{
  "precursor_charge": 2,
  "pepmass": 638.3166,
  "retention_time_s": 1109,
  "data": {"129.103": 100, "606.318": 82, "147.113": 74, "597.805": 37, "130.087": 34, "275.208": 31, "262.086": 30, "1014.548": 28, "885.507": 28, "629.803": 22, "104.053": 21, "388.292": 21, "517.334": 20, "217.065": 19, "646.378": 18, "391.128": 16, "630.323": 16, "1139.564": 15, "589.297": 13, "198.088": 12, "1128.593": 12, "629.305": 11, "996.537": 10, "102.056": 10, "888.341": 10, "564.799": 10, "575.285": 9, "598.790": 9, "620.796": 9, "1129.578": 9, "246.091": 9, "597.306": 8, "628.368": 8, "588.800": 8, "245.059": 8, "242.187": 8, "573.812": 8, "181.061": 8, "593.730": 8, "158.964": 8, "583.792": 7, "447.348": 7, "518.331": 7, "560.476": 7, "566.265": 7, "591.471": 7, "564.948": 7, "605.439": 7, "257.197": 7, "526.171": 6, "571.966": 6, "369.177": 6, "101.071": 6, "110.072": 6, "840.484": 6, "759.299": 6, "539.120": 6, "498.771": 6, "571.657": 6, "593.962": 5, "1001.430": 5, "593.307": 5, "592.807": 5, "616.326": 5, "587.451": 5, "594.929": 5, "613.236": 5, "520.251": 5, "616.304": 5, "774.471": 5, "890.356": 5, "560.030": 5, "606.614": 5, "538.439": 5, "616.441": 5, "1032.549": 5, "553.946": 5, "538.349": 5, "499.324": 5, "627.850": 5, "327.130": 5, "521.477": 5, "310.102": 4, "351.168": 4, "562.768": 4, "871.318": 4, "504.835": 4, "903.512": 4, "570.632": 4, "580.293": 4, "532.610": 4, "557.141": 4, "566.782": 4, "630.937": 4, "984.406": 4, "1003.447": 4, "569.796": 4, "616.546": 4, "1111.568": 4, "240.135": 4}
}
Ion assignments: 147.113 y1, 275.208 y2, 388.292 y3, 517.334 y4, 646.378 y5, 774.471 y6, 885.507 y7, 1014.548 y8, 1128.593 y9, 564.799 y9^2, 262.086 b2, 391.128 b3, 759.299 b6, 888.341 b7, 1001.430 b8, 129.103 y1-18, 130.087 y1-17, 257.197 y2-18, 499.324 y4-18, 628.368 y5-18, 996.537 y8-18, 498.771 y8-18^2, 1111.568 y9-17, 198.088 b2-64, 245.059 b2-17, 327.130 b3-64, 871.318 b7-17, 984.406 b8-17, 606.318 precursor-64^2, 629.305 precursor-18^2, 629.803 precursor-17^2, 240.135 internal E[Dehydrated]K, 242.187 internal LK, 351.168 internal EE[Dehydrated]K-18, 369.177 internal EE[Dehydrated]K, 102.056 E immonium, 104.053 M immonium
Candidate: M[Oxidation]NEE[Dehydrated]KEELKK [strong]
Mass error: +0.8 ppm; Bond coverage: 9 of 9; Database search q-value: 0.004; Protein's organism: Homo sapiens

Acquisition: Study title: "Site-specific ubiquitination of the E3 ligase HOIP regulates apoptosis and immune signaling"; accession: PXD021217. Origin (species): Homo sapiens. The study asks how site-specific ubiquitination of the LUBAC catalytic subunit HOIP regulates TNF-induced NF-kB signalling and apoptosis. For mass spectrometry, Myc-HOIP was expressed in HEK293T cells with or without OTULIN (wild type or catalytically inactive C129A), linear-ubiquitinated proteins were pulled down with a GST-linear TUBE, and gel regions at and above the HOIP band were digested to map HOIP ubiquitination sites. Recorded for this sample: strain: HEK293T; material: cells; extract: GST-linear TUBE pulldown, in-gel tryptic digest. Protease for the digest: trypsin. Data were collected with HCD fragmentation on Q Exactive.